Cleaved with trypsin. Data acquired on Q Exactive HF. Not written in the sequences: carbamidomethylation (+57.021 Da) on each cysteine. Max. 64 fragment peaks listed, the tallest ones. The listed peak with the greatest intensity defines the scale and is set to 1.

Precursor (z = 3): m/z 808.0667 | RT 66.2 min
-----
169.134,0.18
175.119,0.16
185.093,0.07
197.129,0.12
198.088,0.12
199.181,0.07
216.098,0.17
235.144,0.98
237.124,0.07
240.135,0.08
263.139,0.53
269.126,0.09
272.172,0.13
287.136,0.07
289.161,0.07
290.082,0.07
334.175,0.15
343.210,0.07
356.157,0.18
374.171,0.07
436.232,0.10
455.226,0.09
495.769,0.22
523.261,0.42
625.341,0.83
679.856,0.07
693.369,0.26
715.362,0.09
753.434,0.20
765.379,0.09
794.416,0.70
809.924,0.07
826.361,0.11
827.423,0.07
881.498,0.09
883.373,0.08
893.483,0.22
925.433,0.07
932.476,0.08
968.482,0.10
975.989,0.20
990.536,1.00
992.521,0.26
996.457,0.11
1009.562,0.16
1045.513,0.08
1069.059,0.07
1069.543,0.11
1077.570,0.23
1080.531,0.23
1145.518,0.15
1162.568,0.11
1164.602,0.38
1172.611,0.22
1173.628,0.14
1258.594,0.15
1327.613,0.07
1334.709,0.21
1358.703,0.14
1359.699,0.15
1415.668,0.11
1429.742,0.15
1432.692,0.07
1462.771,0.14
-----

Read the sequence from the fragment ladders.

The precursor has m/z 808.0667 and charge 3+, which gives a neutral mass of 2421.178 Da.

y-ion ladder, read starting at the C-terminus, from H2O plus a proton (19.018):
y1 175.119: +156.101 = R
y2 289.161: +114.042 = N
y3 436.232: +147.071 = F
y4 523.261: +87.029 = S
y(n) 693.369: +170.108 = a gap that fits A + V, or G + L/I (order open)
y(n) 794.416: +101.047 = T
y(n) 893.483: +99.067 = V
y(n) 990.536: +97.053 = P
y(n) 1077.570: +87.034 = S
y(n) 1164.602: +87.032 = S
y(n) 1334.709: +170.107 = a gap that fits A + V, or G + L/I (order open)
y(n) 1462.771: +128.062 = Q
Intact peptide (MH+) less the final y ion: 959.41 = a gap that this step does not resolve

In the b series, reading runs from the N-terminus and begins at a proton (1.007):
b2 263.139: +262.132 = a gap that fits V + Y (order open)
b3 334.175: +71.036 = A
b(n) 1145.518: +811.343 = a gap that this step does not resolve
b(n) 1258.594: +113.076 = L/I

Across the two ladders, b 334.175 to the complement of y 1462.771: 626.25 = a gap that this step does not resolve
Across the two ladders, b 1145.518 to the complement of y 1334.709: 57.03 = G

Putting the steps together: [262.132 Da]A[626.25 Da]QGLSSPVT[170.108 Da]SFNR. This is not a full sequence. Each L may be isoleucine.

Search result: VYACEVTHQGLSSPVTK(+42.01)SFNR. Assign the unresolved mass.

262.132 = VY (calculated 262.132)
626.25 = C(+57.02)EVTH (calculated 626.248)
170.108 = K(+42.01) (calculated 170.106)
The whole peptide comes to 2421.175 Da, against 2421.178 measured.

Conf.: high
Marked peaks: 175.119 -> y1, 289.161 -> y2, 436.232 -> y3, 523.261 -> y4, 693.369 -> y5, 794.416 -> y6, 893.483 -> y7, 990.536 -> y8, 495.769 -> y8++, 1077.570 -> y9, 1164.602 -> y10, 1334.709 -> y12, 1462.771 -> y13, 1080.531 -> y19++, 263.139 -> b2, 334.175 -> b3, 1145.518 -> b10, 1258.594 -> b11, 1327.613 -> b12-H2O, 235.144 -> a2, 169.134 -> int. PV-CO, 185.093 -> int. SP, 197.129 -> int. PV, 290.082 -> int. CE